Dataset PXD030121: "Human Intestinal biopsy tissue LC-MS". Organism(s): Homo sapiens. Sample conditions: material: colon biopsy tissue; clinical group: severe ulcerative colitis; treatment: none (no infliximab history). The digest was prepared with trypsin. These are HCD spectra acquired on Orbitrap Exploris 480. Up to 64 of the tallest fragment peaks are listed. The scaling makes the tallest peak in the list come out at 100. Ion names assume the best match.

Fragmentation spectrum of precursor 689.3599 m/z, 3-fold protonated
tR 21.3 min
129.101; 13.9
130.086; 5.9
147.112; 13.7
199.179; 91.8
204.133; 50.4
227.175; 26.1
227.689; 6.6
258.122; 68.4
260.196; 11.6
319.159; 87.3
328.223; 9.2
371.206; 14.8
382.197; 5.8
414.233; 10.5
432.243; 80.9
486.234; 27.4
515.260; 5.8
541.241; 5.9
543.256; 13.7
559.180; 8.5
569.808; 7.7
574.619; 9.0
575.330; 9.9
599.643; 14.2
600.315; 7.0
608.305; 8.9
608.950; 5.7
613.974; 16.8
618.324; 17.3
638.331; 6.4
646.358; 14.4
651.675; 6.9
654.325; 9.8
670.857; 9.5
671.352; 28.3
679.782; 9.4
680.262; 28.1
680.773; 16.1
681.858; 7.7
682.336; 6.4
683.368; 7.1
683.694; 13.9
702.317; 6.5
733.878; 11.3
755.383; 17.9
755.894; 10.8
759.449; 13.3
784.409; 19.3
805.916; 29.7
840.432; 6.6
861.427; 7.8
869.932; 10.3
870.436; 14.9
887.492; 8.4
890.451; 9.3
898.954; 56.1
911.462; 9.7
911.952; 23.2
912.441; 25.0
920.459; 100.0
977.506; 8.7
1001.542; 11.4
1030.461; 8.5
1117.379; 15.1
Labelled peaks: {"y4": 575.330, "y5 +A": 646.358, "y6 +L": 759.449, "y7 +Q": 887.492, "y8 +N": 1001.542, "y9 2+ +H": 569.808, "y10 2+ +H": 638.331, "y11 2+ +S": 681.858, "y12 2+ +F": 755.383, "y13 2+ +T": 805.916, "y14 2+ +Q": 869.932, "y15 2+ +T": 920.459, "y15 3+": 613.974, "b2 +LI": 227.175, "b3 +T": 328.223, "b11 2+": 654.325, "y14-NH3 2+": 861.427, "y15-NH3 2+": 911.952, "b8-NH3": 911.462, "a2": 199.179, "p-H2O 3+": 683.368, "p-NH3 3+": 683.694, "y14 2+ isotope": 870.436}
Best candidate: LITQTFSHHNQLAQK[Carbamyl]TR
Assignment confidence: very likely, 85%
PTMs: carbamylation on K15 | Theoretical neutral mass: 2065.0817 Da | Bond coverage: 12 of 16 | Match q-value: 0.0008 | Source protein: Nuclear migration protein nudC (NUDC, Q9Y266) | Location: 54-70 | Organism: Homo sapiens | Residues the ladder does not order: Q14-R17